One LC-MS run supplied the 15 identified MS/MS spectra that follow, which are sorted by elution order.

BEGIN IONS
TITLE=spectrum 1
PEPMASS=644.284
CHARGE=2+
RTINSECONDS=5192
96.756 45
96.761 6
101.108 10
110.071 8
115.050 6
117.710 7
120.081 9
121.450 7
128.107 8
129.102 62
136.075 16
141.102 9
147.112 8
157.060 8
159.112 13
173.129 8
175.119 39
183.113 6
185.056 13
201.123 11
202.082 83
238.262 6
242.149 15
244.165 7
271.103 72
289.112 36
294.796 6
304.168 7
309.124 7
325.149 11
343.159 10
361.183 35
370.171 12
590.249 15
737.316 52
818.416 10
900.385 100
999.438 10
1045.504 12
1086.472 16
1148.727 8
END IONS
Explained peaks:
m/z 120.081: immonium F
m/z 136.075: immonium Y
m/z 175.119: y1
m/z 185.056: b2-NH3
m/z 202.082: b2
m/z 271.103: b3-H2O
m/z 289.112: b3
m/z 304.168: y2
m/z 361.183: y3
m/z 370.171: b4-H2O
m/z 590.249: y5
m/z 737.316: y6
m/z 900.385: y7
m/z 999.438: y8
m/z 1086.472: y9
Possible sequences:
1. SNSVYFNDGER - 0.99
PTMs: none; Theoretical neutral mass: 1286.5527 Da; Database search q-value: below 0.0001

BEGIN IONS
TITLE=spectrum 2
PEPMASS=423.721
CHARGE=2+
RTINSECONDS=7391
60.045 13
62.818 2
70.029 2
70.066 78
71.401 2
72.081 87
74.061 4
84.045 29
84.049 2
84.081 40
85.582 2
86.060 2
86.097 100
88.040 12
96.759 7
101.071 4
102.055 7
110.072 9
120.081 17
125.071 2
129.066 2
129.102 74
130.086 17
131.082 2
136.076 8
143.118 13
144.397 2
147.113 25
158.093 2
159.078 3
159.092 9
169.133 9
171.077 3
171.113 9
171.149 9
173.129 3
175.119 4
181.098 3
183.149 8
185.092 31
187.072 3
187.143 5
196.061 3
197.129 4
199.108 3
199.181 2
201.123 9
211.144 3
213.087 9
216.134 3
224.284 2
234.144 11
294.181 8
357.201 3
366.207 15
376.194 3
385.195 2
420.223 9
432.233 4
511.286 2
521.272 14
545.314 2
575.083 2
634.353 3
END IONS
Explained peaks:
m/z 60.045: immonium S
m/z 70.066: immonium P
m/z 74.061: immonium T
m/z 84.081: immonium K-NH3
m/z 86.097: immonium L/I
m/z 88.040: a1
m/z 129.102: y1-H2O
m/z 130.086: y1-NH3
m/z 147.113: y1
m/z 159.092: immonium W
m/z 183.149: internal-PL-CO
m/z 185.092: a2
m/z 211.144: internal-PL
m/z 213.087: b2
m/z 216.134: y2-H2O
m/z 234.144: y2
m/z 357.201: y6-H2O(2+)
m/z 366.207: y6(2+)
m/z 420.223: y3
m/z 521.272: y4
m/z 634.353: y5
Possible sequences:
1. DPLTWSK - 0.99
PTMs: none; Theoretical neutral mass: 845.4283 Da; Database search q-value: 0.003

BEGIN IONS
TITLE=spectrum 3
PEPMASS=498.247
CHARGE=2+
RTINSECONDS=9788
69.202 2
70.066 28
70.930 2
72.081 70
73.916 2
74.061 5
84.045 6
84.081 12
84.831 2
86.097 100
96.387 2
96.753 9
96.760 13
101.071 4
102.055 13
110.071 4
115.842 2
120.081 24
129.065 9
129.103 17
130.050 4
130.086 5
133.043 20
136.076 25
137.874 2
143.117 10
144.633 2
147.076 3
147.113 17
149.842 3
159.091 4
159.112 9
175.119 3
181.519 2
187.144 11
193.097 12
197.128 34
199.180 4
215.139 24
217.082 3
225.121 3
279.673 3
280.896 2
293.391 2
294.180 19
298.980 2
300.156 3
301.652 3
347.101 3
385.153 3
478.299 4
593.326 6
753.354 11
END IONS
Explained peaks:
m/z 84.045: immonium E-H2O
m/z 84.081: immonium K-NH3
m/z 86.097: immonium L/I
m/z 102.055: a1
m/z 120.081: immonium F
m/z 129.103: y1-H2O
m/z 130.086: y1-NH3
m/z 133.043: immonium C(cam)
m/z 147.113: y1
m/z 215.139: a2
m/z 225.121: b2-H2O
m/z 294.180: y2
m/z 300.156: internal-DAI
m/z 347.101: internal-C(cam)DA
m/z 385.153: b3-H2O
m/z 478.299: y4
m/z 593.326: y5
m/z 753.354: y6
Possible sequences:
1. EIC(cam)DAIFK - 0.99
PTMs: carbamidomethylation on C3; Theoretical neutral mass: 994.4794 Da; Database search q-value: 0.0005

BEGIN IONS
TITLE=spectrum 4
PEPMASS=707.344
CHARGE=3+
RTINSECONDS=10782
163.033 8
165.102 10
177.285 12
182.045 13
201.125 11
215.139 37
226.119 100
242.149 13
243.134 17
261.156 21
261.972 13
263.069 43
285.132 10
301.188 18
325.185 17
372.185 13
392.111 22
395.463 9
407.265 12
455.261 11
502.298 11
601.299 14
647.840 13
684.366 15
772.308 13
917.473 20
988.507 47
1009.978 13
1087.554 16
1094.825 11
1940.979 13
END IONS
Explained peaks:
m/z 261.156: y2
m/z 263.069: b2
m/z 325.185: internal-PQV
m/z 372.185: y3-NH3
m/z 392.111: b3
m/z 502.298: y4
m/z 647.840: y12-H2O(2+)
m/z 684.366: y6-NH3
m/z 917.473: y8
m/z 988.507: y9
m/z 1940.979: y18-CH4SO
Possible sequences:
1. DM(ox)EITTTPQVATDQALQNK - 0.90
PTMs: oxidation on M2; Theoretical neutral mass: 2119.0103 Da; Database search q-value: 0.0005

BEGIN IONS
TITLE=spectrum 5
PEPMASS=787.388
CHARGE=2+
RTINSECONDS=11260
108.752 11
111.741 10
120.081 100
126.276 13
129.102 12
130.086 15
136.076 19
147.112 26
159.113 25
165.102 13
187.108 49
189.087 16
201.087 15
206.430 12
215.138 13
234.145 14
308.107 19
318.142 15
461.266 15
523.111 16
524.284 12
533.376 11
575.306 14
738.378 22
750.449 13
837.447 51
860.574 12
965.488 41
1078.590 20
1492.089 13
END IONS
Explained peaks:
m/z 120.081: immonium F
m/z 129.102: y1-H2O
m/z 130.086: y1-NH3
m/z 136.076: immonium Y
m/z 147.112: y1
m/z 159.113: internal-SV-CO
m/z 187.108: internal-SV
m/z 189.087: b2
m/z 308.107: internal-FC(cam)
m/z 318.142: b3-H2O
m/z 461.266: y4
m/z 575.306: y5
m/z 738.378: y6
m/z 837.447: y7
m/z 1078.590: y9
Possible sequences:
1. TSFC(cam)LQVYNQSVK - 0.99
PTMs: carbamidomethylation on C4; Theoretical neutral mass: 1572.7606 Da; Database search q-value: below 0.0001

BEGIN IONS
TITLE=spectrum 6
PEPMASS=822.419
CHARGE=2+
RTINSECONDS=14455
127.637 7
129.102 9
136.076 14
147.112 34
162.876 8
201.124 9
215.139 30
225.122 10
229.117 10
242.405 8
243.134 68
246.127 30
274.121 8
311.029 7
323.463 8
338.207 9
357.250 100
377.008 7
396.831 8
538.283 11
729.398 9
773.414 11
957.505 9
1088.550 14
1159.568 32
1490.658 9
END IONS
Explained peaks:
m/z 129.102: y1-H2O
m/z 147.112: y1
m/z 215.139: a2
m/z 225.122: b2-H2O
m/z 243.134: b2
m/z 338.207: b3-H2O
m/z 357.250: y3
m/z 538.283: b5-H2O
m/z 957.505: y9
m/z 1088.550: y10
m/z 1159.568: y11
Possible sequences:
1. ELLEAMNNDSGIPLK - 0.90
PTMs: none; Theoretical neutral mass: 1642.8236 Da; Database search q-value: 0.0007

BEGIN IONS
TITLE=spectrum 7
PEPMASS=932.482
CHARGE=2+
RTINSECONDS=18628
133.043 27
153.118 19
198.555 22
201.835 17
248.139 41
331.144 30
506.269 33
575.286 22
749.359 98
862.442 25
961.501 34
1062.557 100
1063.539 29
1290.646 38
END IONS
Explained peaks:
m/z 248.139: a2
m/z 506.269: y4
m/z 575.286: b5
m/z 749.359: y7
m/z 862.442: y8
m/z 961.501: y9
m/z 1062.557: y10
Possible sequences:
1. QFIDAQVTVIGADFSPR - 0.90
PTMs: none; Theoretical neutral mass: 1862.9527 Da; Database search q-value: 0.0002

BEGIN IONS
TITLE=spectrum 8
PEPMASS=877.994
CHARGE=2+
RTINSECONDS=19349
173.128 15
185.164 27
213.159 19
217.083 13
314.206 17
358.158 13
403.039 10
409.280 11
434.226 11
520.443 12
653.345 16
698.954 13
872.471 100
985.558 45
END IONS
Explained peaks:
m/z 185.164: a2
m/z 213.159: b2
m/z 314.206: b3
m/z 358.158: internal-DEI
m/z 434.226: y4
m/z 872.471: y8
m/z 985.558: y9
Possible sequences:
1. LVTVDEIIPIEVDATK - 0.90
PTMs: none; Theoretical neutral mass: 1753.9713 Da; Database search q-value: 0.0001

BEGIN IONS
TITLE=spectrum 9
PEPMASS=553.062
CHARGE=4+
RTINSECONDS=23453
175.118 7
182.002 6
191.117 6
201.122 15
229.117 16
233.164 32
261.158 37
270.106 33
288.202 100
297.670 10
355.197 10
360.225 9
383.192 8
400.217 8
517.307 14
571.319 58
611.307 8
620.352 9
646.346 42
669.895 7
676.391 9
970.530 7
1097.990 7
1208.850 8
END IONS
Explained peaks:
m/z 175.118: y1
m/z 201.122: internal-DI-CO
m/z 229.117: internal-DI
m/z 233.164: a2
m/z 261.158: b2
m/z 270.106: internal-PGD
m/z 288.202: y2
m/z 360.225: b3
m/z 383.192: internal-PGDI
m/z 400.217: internal-VGDK
m/z 571.319: y5
m/z 611.307: b6-H2O
m/z 620.352: y12(2+)
m/z 970.530: b9
Possible sequences:
1. FLVPGDIVEVAVGDKVPADIR - 0.90
PTMs: none; Theoretical neutral mass: 2208.2154 Da; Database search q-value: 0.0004

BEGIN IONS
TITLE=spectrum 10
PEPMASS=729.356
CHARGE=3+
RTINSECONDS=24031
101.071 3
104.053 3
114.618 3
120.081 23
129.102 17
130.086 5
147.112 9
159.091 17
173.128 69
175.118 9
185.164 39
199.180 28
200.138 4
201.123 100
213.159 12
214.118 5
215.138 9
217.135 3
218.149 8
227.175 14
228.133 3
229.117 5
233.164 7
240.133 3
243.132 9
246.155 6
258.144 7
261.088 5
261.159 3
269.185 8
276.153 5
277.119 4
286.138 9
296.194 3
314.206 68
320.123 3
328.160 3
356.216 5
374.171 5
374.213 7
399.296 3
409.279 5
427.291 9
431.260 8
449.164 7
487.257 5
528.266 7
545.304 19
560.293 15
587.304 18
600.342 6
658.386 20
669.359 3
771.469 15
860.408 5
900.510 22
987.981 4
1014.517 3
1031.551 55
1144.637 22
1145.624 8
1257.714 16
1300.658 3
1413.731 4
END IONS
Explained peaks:
m/z 101.071: immonium Q
m/z 159.091: immonium W
m/z 175.118: y1
m/z 246.155: y2
m/z 258.144: a3
m/z 286.138: b3
m/z 374.213: y3
m/z 528.266: b5
m/z 560.293: y4
m/z 860.408: y6
Possible sequences:
1. GDILEIVNLDDENWWQAR - 0.90
PTMs: none; Theoretical neutral mass: 2185.0440 Da; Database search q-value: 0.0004

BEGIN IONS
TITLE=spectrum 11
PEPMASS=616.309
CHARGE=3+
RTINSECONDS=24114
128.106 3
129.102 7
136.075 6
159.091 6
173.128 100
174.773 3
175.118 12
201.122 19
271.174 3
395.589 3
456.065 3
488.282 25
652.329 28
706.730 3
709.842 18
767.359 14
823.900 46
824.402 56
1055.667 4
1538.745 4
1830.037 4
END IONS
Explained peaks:
m/z 136.075: immonium Y
m/z 159.091: immonium W
m/z 173.128: a2
m/z 175.118: y1
m/z 201.122: b2
m/z 271.174: y2-NH3
m/z 652.329: y9(2+)
m/z 709.842: y10(2+)
m/z 767.359: y11(2+)
m/z 823.900: y12(2+)
m/z 824.402: y12(2+) isotope
Possible sequences:
1. TVLDDFREAYYWLR - 0.90
PTMs: none; Theoretical neutral mass: 1845.9050 Da; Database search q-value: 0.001

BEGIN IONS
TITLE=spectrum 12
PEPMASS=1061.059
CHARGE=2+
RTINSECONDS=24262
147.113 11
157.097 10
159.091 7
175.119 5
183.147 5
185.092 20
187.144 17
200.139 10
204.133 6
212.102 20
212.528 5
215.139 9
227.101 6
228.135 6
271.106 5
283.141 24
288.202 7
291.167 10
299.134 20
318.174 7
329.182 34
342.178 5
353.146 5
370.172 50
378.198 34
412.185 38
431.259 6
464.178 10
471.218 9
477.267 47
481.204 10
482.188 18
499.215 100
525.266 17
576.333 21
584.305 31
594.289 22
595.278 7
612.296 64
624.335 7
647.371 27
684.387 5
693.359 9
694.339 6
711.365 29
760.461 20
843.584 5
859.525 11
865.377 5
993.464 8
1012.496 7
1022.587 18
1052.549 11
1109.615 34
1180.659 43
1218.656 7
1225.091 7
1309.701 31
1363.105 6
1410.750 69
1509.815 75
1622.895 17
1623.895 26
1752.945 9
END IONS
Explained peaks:
m/z 147.113: y1
m/z 157.097: a2
m/z 185.092: b2
m/z 204.133: y2
m/z 212.102: internal-PN
m/z 283.141: internal-PNA
m/z 291.167: y3
m/z 299.134: b3
m/z 342.178: a4
m/z 353.146: b4-NH3
m/z 370.172: b4
m/z 378.198: y4
m/z 412.185: internal-PNAE
m/z 471.218: a5
m/z 477.267: y5
m/z 481.204: b5-H2O
m/z 482.188: b5-NH3
m/z 499.215: b5
m/z 525.266: internal-PNAEI
m/z 576.333: y6
m/z 584.305: a6
m/z 594.289: b6-H2O
m/z 595.278: b6-NH3
m/z 612.296: b6
m/z 624.335: internal-PNAEIV
m/z 647.371: y7
m/z 693.359: b7-H2O
m/z 694.339: b7-NH3
m/z 711.365: b7
m/z 760.461: y8
m/z 859.525: y9
m/z 1012.496: b10
m/z 1022.587: y10
m/z 1052.549: prec-NH3(2+)
m/z 1109.615: y11
m/z 1180.659: y12
m/z 1309.701: y13
m/z 1410.750: y14
m/z 1509.815: y15
m/z 1622.895: y16
m/z 1623.895: y16 isotope
Possible sequences:
1. SPNAEIVTEASYVLAVVSSGK - 0.99
PTMs: none; Theoretical neutral mass: 2120.1001 Da; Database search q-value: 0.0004

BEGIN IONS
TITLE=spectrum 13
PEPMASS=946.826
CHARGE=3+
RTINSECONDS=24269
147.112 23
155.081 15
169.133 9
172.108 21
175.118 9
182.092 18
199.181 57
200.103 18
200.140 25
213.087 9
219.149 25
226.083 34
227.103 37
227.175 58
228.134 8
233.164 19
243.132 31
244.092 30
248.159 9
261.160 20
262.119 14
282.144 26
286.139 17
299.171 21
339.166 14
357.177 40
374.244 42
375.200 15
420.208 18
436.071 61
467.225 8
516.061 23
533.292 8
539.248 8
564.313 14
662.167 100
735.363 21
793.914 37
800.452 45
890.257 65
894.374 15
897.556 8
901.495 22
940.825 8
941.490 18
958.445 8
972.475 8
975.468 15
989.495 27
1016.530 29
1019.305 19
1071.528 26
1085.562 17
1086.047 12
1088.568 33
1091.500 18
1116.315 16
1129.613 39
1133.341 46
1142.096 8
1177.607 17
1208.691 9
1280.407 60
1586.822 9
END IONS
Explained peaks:
m/z 147.112: y1
m/z 172.108: a2
m/z 182.092: b2-H2O
m/z 200.103: b2
m/z 248.159: y2
m/z 282.144: b3-NH3
m/z 299.171: b3
m/z 467.225: b5-H2O
m/z 539.248: b6-NH3
m/z 735.363: y6
m/z 793.914: y13(2+)
m/z 940.825: prec-H2O(3+)
m/z 1085.562: y18(2+)
m/z 1142.096: y19(2+)
m/z 1177.607: y20(2+)
m/z 1586.822: y13
Possible sequences:
1. QAVADALNQLLDPIRQELDNPEFTK - 0.90
PTMs: none; Theoretical neutral mass: 2837.4559 Da; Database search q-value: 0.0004

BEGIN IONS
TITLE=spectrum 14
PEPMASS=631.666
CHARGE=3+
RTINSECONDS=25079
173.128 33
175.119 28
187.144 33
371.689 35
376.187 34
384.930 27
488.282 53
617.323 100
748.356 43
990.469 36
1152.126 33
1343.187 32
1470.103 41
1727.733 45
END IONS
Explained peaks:
m/z 173.128: a2
m/z 175.119: y1
m/z 376.187: internal-LFD
m/z 488.282: y4
m/z 617.323: y5
m/z 990.469: y8
Possible sequences:
1. VTTLFDLINQMEEIAR - 0.90
PTMs: none; Theoretical neutral mass: 1891.9713 Da; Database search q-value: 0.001

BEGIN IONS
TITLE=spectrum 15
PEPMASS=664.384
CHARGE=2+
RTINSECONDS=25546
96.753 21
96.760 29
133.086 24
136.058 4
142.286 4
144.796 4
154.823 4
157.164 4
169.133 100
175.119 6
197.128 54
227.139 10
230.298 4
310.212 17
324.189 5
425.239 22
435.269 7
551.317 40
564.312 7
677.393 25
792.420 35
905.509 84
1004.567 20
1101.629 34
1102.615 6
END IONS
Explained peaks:
m/z 169.133: internal-PV-CO
m/z 175.119: y1
m/z 197.128: internal-PV
m/z 227.139: b2
m/z 310.212: internal-LPV
m/z 324.189: b3
m/z 425.239: internal-PVLD
m/z 435.269: y3
m/z 551.317: y9(2+)
m/z 564.312: y4
m/z 677.393: y5
m/z 792.420: y6
m/z 905.509: y7
m/z 1004.567: y8
m/z 1101.629: y9
Possible sequences:
1. (ac)-ALPVLDLELFR - 0.99
PTMs: acetylation on the N-terminus; Theoretical neutral mass: 1326.7547 Da; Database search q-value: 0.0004

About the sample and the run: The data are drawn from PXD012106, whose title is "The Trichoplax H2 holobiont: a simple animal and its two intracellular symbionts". Sample organism: Trichoplax sp. H2. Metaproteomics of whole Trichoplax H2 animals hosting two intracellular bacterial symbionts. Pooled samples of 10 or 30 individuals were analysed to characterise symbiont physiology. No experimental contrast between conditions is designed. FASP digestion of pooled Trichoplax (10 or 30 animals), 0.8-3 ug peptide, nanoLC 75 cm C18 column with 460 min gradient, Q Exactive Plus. Recorded for this sample: material: whole animals. The protein sample was treated with trypsin for digestion. Dissociation method: HCD.